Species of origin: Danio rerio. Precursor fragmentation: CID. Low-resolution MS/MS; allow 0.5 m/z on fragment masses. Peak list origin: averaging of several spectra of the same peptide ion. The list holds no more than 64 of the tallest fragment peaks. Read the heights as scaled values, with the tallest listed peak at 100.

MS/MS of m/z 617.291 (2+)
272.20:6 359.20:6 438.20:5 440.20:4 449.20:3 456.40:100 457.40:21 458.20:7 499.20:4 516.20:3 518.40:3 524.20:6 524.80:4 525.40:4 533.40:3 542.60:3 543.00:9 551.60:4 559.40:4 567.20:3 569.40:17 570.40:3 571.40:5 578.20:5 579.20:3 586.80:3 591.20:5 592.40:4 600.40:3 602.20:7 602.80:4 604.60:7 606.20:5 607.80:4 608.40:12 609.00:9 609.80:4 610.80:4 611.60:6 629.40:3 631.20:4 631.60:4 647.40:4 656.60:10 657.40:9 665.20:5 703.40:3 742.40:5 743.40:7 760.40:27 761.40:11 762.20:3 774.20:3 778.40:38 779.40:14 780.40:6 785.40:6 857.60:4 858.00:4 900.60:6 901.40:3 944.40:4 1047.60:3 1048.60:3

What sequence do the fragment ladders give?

The precursor, m/z 617.291 with charge state 2+, has neutral mass 1232.567 Da.

Beginning at water plus a proton (19.018), read the y ions from the C-terminus:
y2 272.20: +253.18 = possibly P + R
y3 359.20: +87.00 = S
y4 456.40: +97.20 = P
y5 569.40: +113.00 = L/I
y6 656.60: +87.20 = S
y7 785.40: +128.80 = E
y8 900.60: +115.20 = D
y9 1047.60: +147.00 = F
Final y -> MH+: 185.97 = possibly W, or A + D, or E + G, or S + V

b series, N-terminal end first, starting from the mass of a proton (1.007):
b? 449.20: +448.19 = a stretch that the mass alone does not identify
b? 578.20: +129.00 = E
b? 665.20: +87.00 = S
b? 778.40: +113.20 = L/I

Result: (185.97 Da)FDESLPS(253.18 Da), incomplete where a mass is shown. L stands for leucine or isoleucine, which have the same mass.

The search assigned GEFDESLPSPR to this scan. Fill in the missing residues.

- GE: calculated 186.064, observed 185.97
- PR: calculated 253.154, observed 253.18
Total: 1232.567 Da calculated, 1232.567 Da from the precursor.

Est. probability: 0.99
Fragment assignments:
  272.20 y2
  359.20 y3
  449.20 b4
  456.40 y4
  457.40 y4 M+1
  569.40 y5
  570.40 y5 M+1
  578.20 b5
  608.40 precursor-H2O++
  647.40 b6-H2O
  656.60 y6
  665.20 b6
  760.40 b7-H2O
  761.40 b7-H2O M+1
  778.40 b7
  779.40 b7 M+1
  785.40 y7
  900.60 y8
  901.40 y8 M+1
  944.40 b9-H2O
  1047.60 y9